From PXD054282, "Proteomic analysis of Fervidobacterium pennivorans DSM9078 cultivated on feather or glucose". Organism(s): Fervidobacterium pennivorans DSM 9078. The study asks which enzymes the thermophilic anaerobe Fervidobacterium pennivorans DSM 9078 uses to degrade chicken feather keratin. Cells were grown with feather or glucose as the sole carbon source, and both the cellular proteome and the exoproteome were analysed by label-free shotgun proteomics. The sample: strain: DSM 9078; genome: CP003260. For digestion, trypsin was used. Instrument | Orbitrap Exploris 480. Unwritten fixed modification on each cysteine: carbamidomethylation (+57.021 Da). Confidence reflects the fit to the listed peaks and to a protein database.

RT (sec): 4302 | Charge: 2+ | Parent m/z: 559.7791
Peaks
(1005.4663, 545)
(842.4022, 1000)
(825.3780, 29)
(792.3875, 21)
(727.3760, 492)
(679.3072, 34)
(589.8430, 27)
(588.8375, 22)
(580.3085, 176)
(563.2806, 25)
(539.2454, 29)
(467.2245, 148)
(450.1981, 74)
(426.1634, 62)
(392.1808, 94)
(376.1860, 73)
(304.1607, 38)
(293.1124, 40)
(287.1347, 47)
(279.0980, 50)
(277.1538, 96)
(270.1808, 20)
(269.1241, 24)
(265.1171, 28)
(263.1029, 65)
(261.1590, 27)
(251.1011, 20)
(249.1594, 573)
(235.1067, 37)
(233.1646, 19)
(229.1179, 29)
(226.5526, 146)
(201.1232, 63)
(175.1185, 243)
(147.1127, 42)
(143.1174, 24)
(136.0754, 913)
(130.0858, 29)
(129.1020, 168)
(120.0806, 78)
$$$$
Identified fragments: {"175.1185": "y1 +R", "304.1607": "y2 +E", "467.2245": "y3 +Y", "580.3085": "y4 +L", "727.3760": "y5 +F", "842.4022": "y6 +D", "1005.4663": "y7 +Y", "277.1538": "b2 +IY", "392.1808": "b3 +D", "539.2454": "b4 +F", "287.1347": "y2-NH3", "450.1981": "y3-NH3", "563.2806": "y4-NH3", "825.3780": "y6-NH3", "249.1594": "a2", "233.1646": "internal-FL-CO", "235.1067": "internal-DF-CO", "251.1011": "internal-YD-CO", "261.1590": "internal-FL", "263.1029": "internal-DF", "265.1171": "internal-YE-CO", "279.0980": "internal-YD", "293.1124": "internal-YE", "376.1860": "internal-DFL", "426.1634": "internal-YDF", "120.0806": "immonium F", "136.0754": "immonium Y"}
Interpretation: IYDFLYER (confidence 99%)
Theoretical neutral mass: 1117.5444 Da; Intensity explained: 89%; Bond coverage: 7 of 7; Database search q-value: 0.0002; Source protein: Ferritin (Ferpe_0764, H9UBI8); Residues: 56-63; Species: Fervidobacterium pennivorans; Residues the ladder does not order: none